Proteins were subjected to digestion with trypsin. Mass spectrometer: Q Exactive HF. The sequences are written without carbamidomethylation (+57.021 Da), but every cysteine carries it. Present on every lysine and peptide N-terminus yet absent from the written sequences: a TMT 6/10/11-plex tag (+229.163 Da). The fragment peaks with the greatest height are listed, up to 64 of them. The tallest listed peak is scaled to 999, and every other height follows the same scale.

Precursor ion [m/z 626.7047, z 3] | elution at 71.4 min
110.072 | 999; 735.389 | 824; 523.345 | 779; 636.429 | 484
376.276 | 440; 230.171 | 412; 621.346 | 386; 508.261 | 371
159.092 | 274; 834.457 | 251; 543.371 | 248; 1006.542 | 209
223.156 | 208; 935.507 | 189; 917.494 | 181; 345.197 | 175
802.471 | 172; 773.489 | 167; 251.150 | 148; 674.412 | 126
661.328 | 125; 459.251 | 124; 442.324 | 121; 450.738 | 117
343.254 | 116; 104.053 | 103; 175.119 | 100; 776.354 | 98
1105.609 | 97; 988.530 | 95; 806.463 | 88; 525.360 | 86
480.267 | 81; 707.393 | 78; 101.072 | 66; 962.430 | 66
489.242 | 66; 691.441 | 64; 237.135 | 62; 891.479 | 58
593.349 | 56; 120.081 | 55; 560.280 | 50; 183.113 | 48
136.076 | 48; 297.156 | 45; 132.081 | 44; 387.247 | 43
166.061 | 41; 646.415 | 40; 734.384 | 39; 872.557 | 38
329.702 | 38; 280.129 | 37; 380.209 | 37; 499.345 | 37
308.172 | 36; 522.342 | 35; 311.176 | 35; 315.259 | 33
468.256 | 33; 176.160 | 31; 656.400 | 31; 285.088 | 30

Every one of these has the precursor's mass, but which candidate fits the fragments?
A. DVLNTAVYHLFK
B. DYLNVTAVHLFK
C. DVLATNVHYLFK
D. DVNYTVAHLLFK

Option B: DYLNVTAVHLFK. A count of matched b and y ions gives 7 for A, 14 for B, 4 for C and 4 for D.

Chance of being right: 99%
Peak identities: imm(H) 110.072; b4 735.389; y2 523.345; y3 636.429; y1 376.276; tag ion 230.171; b3 621.346; b2 508.261; b5 834.457; b7 1006.542; int. HL-CO 223.156; b6 935.507; b6-H2O 917.494; b1 345.197; y4 773.489; int. HL 251.150; b8 1105.609; b7-H2O 988.530; a5 806.463; a2 480.267; a4 707.393; int. VH 237.135; a3 593.349; imm(F) 120.081; imm(Y) 136.076; y4++ 387.247; y5 872.557; int. AVH 308.172
Apparently also in the isolation window: LVTMQIWDTAGQER/3 at m/z 626.34, with y1 175.119; b2 442.324; y4 489.242; b3 543.371; y5 560.280; y6 661.328; b4 674.412; y7 776.354; b5 802.471; y8 962.430